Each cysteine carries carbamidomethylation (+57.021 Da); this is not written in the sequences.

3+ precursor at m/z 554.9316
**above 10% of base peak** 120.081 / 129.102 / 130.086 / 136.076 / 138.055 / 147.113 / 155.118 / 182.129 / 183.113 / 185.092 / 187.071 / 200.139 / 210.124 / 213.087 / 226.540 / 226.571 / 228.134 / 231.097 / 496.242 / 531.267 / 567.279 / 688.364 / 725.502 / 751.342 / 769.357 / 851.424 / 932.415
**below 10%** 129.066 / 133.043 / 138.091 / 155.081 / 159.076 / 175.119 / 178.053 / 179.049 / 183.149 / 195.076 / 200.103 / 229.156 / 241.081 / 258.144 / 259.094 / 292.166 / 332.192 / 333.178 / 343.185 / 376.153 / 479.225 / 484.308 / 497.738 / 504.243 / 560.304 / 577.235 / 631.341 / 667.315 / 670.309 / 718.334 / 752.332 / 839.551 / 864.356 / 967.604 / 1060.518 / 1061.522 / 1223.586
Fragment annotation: 147.11: y1+, 333.18: y3+, 496.24: y4+, 567.28: y5+, 769.36: y6+, 932.42: y7+, 1060.52: y8+, 1223.59: y9+, 718.33: y11++, 479.23: y11+++, 228.13: b2+, 129.10: y1-H2O+, 130.09: y1-NH3+, 258.14: y2-H2O+, 751.34: y6-H2O+, 752.33: y6-NH3+, 210.12: b2-H2O+, 200.14: a2+, 376.15: int(PDY), 504.24: int(PDYK), 667.32: int(PDYKY), 136.08: immonium Y, 1061.52: y8+ isotope
Best hit: QVPDYKYW[Oxidation]AYGEK
Probability: 90%
Intensity explained: 48%
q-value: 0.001
Source protein: ABC-type dipeptide transport system, periplasmic component (Ferpe_1462, H9UDD8)
Protein positions: 214-226
Species: Fervidobacterium pennivorans
Precursor neutral mass: 1661.773 Da
Order taken from the database: Q1-V2, P3-D4, G11-E12

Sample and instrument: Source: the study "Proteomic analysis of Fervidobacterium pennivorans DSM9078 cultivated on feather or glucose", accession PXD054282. Organism of origin: Fervidobacterium pennivorans DSM 9078. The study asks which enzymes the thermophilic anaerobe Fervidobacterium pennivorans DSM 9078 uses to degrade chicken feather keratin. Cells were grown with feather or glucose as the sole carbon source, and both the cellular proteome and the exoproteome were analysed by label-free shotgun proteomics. Recorded for this sample: strain: DSM 9078; genome: CP003260. The proteins had been digested by trypsin. Measurements were performed with Orbitrap Exploris 480 as the instrument.